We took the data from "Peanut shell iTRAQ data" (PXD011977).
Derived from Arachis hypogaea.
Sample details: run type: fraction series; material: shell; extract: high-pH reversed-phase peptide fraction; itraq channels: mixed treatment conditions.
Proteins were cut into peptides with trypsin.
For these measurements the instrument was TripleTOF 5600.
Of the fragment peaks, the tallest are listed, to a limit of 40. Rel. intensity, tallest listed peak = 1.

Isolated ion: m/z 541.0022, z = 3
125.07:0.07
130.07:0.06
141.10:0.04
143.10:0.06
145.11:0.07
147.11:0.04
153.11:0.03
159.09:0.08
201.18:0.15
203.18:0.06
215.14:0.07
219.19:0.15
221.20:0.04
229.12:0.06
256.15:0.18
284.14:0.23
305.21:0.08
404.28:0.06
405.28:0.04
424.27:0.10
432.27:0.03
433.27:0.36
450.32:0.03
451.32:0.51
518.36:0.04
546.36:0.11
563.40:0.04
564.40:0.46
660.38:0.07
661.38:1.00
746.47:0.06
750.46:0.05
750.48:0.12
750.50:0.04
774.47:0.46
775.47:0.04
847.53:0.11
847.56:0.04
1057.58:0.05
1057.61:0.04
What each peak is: b3 661.38, y1 451.32, b4 774.47, y2 564.40, b1 433.27, int(PW) 284.14, int(PW-CO) 256.15, y3 750.48, y4 847.53, b2 546.36, y4 2+ 424.27, tag ion 305.21, W immonium 159.09, a1 405.28, b4 isotope 775.47, a2 518.36
Rank 1: [iTRAQ8plex]-QLDLPWLK[iTRAQ8plex] [99%]
Precursor mass error: -0.8 ppm
Bond coverage: 7 of 7
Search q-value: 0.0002
Order not shown by the fragments: none